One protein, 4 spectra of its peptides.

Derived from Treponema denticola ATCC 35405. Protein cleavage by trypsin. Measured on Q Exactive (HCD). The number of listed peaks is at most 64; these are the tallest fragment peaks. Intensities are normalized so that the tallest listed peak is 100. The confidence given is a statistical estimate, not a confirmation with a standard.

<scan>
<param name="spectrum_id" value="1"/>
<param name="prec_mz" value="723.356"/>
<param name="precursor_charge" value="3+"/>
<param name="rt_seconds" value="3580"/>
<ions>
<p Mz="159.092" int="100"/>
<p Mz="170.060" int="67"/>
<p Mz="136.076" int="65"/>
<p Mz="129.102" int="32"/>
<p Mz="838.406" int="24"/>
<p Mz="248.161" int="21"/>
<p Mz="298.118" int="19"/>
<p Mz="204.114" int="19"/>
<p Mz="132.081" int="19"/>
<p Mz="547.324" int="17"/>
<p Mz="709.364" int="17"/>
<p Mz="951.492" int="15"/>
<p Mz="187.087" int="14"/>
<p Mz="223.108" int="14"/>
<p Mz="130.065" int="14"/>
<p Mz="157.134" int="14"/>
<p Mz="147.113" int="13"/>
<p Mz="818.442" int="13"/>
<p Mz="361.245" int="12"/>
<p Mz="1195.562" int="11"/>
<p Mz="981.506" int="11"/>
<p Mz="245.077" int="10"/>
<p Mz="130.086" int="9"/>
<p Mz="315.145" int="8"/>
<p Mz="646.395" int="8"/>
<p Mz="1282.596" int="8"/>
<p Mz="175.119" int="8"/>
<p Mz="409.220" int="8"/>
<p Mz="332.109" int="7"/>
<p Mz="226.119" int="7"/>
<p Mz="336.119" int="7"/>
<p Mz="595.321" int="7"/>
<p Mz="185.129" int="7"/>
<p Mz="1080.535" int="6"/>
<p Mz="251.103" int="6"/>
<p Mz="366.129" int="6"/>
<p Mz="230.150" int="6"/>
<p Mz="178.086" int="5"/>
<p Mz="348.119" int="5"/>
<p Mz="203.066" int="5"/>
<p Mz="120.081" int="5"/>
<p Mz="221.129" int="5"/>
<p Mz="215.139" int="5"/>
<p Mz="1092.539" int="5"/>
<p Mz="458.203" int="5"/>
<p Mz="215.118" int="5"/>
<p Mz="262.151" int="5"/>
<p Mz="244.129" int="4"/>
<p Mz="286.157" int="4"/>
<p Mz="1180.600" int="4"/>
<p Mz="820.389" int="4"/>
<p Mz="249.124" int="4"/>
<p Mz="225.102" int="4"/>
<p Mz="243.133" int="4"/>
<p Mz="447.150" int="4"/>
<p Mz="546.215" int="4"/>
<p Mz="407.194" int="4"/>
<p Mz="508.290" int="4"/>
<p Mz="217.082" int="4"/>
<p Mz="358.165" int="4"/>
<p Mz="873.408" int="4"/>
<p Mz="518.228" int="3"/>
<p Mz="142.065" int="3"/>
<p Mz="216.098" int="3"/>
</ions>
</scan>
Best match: WQGSDKTNAAQYGDVWLTK (0.99)
Assigned peaks: 159.092 -> imm(W); 136.076 -> imm(Y); 129.102 -> y1-H2O; 248.161 -> y2; 298.118 -> b2-NH3; 547.324 -> y4; 147.113 -> y1; 818.442 -> y7; 361.245 -> y3; 981.506 -> y8; 130.086 -> y1-NH3; 315.145 -> b2; 646.395 -> y5; 336.119 -> internal-YGD; 230.150 -> y2-H2O; 203.066 -> internal-SD; 215.139 -> internal-LT; 1092.539 -> y9-NH3; 458.203 -> internal-GDVW; 244.129 -> internal-DK; 286.157 -> internal-VW; 1180.600 -> y10; 216.098 -> internal-TN
Another precursor seems to contribute: YSDELENSVFSR/2 at m/z 723.33, with 175.119 -> y1; 251.103 -> b2; 262.151 -> y2; 366.129 -> b3; 409.220 -> y3; 508.290 -> y4; 595.321 -> y5; 709.364 -> y6; 838.406 -> y7; 951.492 -> y8; 1080.535 -> y9; 1195.562 -> y10; 1282.596 -> y11

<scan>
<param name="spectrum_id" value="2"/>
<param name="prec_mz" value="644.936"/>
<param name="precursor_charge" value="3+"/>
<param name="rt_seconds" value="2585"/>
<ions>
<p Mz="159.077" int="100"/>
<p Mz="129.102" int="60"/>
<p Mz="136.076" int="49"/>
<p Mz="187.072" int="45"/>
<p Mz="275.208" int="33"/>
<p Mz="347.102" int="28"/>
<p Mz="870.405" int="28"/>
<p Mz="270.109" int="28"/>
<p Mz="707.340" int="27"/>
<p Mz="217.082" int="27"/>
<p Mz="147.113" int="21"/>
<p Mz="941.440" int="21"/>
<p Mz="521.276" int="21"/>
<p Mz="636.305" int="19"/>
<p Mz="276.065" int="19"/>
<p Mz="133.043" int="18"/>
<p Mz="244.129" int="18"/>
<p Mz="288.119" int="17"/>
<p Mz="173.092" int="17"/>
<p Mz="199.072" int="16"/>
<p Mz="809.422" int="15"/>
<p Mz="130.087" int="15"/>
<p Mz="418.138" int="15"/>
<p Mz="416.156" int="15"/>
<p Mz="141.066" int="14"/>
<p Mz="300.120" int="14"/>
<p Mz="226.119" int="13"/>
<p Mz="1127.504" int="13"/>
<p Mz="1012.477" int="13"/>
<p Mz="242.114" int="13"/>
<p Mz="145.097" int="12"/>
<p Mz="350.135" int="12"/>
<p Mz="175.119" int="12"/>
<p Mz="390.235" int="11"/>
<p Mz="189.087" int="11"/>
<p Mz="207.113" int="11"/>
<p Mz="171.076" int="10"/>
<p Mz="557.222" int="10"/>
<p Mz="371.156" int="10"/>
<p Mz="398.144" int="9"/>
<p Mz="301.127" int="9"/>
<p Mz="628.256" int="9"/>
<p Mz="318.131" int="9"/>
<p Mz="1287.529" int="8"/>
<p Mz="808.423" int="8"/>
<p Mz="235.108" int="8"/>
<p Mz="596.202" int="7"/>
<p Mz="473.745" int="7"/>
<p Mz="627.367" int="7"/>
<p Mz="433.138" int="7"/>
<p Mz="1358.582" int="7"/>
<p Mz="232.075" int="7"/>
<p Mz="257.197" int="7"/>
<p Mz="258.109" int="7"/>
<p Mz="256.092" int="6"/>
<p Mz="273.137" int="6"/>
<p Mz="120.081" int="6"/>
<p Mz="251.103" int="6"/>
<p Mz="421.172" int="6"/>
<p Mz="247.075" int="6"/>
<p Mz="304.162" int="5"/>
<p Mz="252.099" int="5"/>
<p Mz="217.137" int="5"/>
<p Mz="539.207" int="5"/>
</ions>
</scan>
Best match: DATDTAAC[Carbamidomethyl]DAAYADMDKK (0.99)
Assigned peaks: 159.077 -> a2; 129.102 -> y1-H2O; 136.076 -> imm(Y); 187.072 -> b2; 275.208 -> y2; 347.102 -> internal-AC[Carbamidomethyl]D; 870.405 -> y7; 270.109 -> b3-H2O; 707.340 -> y6; 217.082 -> internal-TD; 147.113 -> y1; 941.440 -> y8; 521.276 -> y4; 636.305 -> y5; 276.065 -> internal-C[Carbamidomethyl]D; 133.043 -> imm(C(cam)); 244.129 -> internal-DK; 288.119 -> b3; 173.092 -> internal-AT; 199.072 -> internal-TD-H2O; 130.087 -> y1-NH3; 418.138 -> internal-AAC[Carbamidomethyl]D; 300.120 -> internal-TDT-H2O; 1127.504 -> y10; 1012.477 -> y9; 145.097 -> internal-AT-CO; 350.135 -> internal-YAD; 390.235 -> y3; 189.087 -> internal-TD-CO; 207.113 -> internal-AY-CO; 557.222 -> b6-H2O; 628.256 -> b7-H2O; 318.131 -> internal-TDT; 1287.529 -> y11; 235.108 -> internal-AY; 433.138 -> internal-ADMD; 1358.582 -> y12; 232.075 -> internal-AC[Carbamidomethyl]; 257.197 -> y2-H2O; 258.109 -> internal-DAA; 421.172 -> internal-DAAY; 247.075 -> internal-DM

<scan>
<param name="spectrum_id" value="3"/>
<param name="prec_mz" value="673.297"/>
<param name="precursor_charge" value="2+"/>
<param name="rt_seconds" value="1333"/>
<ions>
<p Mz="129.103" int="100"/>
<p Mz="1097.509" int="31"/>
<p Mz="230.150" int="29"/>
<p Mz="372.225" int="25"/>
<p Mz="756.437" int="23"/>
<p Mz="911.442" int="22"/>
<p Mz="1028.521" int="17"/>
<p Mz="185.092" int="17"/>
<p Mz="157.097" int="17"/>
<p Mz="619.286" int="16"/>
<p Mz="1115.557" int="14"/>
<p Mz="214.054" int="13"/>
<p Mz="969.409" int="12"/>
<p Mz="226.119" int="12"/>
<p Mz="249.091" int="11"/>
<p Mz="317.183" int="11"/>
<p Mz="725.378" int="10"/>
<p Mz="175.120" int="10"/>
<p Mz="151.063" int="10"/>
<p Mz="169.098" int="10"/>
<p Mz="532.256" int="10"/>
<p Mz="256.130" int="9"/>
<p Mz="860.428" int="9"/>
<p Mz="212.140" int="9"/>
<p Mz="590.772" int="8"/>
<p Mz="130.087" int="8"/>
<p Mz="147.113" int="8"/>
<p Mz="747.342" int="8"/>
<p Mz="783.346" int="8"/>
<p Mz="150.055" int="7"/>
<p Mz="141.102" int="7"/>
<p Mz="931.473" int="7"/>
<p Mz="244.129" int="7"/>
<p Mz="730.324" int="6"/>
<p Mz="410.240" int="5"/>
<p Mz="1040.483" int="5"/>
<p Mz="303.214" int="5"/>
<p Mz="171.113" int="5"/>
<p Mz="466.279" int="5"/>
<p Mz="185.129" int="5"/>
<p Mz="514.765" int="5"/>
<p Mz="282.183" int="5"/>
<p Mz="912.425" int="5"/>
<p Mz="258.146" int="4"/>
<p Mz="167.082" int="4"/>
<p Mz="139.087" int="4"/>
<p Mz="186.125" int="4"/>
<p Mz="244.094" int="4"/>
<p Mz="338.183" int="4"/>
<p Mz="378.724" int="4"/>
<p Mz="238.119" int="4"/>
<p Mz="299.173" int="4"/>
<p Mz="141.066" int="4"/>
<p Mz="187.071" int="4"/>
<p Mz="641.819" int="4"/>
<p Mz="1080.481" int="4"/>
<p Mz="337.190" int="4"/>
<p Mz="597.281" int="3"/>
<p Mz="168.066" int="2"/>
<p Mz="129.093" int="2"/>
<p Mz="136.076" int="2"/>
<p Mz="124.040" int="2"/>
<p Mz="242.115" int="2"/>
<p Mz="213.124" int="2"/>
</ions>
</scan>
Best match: TM[Oxidation]GEGEC[Carbamidomethyl]VYRK (0.99)
Assigned peaks: 129.103 -> y1-H2O; 1097.509 -> y9; 911.442 -> y7; 185.092 -> b2-CH4SO; 249.091 -> b2; 725.378 -> y5; 130.087 -> y1-NH3; 147.113 -> y1; 1040.483 -> y8; 303.214 -> y2; 466.279 -> y3; 1080.481 -> y9-NH3; 136.076 -> imm(Y); 242.115 -> b3-CH4SO
Another precursor seems to contribute: TKSPALQSC[Carbamidomethyl]PQK/2 at m/z 672.85, with 230.150 -> b2; 317.183 -> b3; 372.225 -> y3; 532.256 -> y4; 619.286 -> y5; 747.342 -> y6; 860.428 -> y7; 931.473 -> y8; 1028.521 -> y9; 1115.557 -> y10

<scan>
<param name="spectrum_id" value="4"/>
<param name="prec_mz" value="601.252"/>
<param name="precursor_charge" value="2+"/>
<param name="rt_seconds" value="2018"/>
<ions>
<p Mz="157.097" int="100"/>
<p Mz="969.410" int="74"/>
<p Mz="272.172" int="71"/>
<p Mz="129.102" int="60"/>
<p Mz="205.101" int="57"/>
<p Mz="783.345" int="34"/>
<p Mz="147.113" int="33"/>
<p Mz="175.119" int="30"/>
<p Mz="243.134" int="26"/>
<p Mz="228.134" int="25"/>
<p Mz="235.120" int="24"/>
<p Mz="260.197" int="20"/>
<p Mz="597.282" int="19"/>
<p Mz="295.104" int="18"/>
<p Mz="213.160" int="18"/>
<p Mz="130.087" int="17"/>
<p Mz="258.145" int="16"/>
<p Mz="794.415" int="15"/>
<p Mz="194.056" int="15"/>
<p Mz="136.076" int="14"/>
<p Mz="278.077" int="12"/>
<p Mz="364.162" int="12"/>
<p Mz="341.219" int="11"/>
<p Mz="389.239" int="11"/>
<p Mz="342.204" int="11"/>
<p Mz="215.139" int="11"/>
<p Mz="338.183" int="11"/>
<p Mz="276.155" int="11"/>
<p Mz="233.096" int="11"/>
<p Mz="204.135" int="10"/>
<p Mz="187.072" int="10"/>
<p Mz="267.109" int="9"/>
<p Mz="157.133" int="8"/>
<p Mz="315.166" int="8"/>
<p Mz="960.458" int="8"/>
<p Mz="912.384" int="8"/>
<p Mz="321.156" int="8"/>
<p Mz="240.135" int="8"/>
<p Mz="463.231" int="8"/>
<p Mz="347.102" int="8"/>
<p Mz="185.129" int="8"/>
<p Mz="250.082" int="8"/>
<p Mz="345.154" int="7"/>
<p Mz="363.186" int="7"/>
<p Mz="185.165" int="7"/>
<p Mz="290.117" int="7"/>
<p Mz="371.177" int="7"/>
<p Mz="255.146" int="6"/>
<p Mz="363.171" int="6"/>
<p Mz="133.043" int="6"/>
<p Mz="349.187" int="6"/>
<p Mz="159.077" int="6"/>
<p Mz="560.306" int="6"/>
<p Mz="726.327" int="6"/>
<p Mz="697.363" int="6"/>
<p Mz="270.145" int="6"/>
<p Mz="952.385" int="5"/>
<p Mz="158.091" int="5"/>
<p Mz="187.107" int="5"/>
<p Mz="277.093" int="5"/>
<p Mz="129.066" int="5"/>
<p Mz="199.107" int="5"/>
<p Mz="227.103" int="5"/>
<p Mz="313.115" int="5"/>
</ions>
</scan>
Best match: TMGEGEC[Carbamidomethyl]VYR (0.99)
Assigned peaks: 969.410 -> y8; 205.101 -> a2; 783.345 -> y6; 175.119 -> y1; 597.282 -> y4; 136.076 -> imm(Y); 338.183 -> y2; 233.096 -> b2; 912.384 -> y7; 321.156 -> y2-NH3; 347.102 -> internal-GEC[Carbamidomethyl]; 290.117 -> b3; 133.043 -> imm(C(cam)); 726.327 -> y5; 952.385 -> y8-NH3; 158.091 -> y1-NH3

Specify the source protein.
Conserved domain protein (TDE_0572, Q73Q71).

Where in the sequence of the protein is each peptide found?
TMGEGECVYR (188-197), TMGEGECVYRK (188-198), DATDTAACDAAYADMDKK (208-225), WQGSDKTNAAQYGDVWLTK (241-259).

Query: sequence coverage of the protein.
Coverage = 48/386 residues = 12%.